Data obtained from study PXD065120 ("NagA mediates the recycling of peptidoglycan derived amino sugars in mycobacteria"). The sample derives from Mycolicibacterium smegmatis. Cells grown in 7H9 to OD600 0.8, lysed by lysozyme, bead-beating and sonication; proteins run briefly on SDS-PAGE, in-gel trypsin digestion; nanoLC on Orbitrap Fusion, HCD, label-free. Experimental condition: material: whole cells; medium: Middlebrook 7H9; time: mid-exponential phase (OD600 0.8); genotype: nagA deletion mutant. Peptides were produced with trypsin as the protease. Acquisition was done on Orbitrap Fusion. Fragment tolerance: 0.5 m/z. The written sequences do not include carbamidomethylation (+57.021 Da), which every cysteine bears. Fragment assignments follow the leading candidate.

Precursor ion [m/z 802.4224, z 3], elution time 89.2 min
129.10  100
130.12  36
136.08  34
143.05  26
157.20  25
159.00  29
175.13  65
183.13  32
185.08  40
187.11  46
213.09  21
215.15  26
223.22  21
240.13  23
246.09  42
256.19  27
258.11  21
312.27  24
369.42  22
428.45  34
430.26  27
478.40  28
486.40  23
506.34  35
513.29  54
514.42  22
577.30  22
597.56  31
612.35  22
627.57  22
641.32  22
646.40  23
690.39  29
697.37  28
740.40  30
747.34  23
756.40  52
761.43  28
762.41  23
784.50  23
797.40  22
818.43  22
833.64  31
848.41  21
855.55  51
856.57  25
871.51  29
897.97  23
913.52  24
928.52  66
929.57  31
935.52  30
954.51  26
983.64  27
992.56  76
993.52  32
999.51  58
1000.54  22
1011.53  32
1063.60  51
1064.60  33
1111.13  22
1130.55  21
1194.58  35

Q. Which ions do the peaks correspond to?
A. 175.13 [y_1] | 246.09 [y_2] | 430.26 [y_4] | 577.30 [y_5] | 690.39 [y_6] | 761.43 [y_7] | 848.41 [y_8] | 935.52 [y_9] | 992.56 [y_10] | 1063.60 [y_11] | 1194.58 [y_12] | 641.32 [y_13^2+] | 983.64 [y_21^2+] | 215.15 [b_2] | 756.40 [b_8] | 855.55 [b_9] | 428.45 [b_9^2+] | 954.51 [b_10] | 1011.53 [b_11] | 506.34 [b_11^2+] | 157.20 [y_1-H2O] | 187.11 [a_2] | 597.56 [b_13-H2O^2+ or y_12^2+] | 856.57 [b_9 isotope] | 993.52 [y_10 isotope] | 1064.60 [y_11 isotope]

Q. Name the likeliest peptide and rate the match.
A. DVKPTGSAVVGLSMAGSSALM[Oxidation]LAAR
How sure: 0.99
Other contenders: none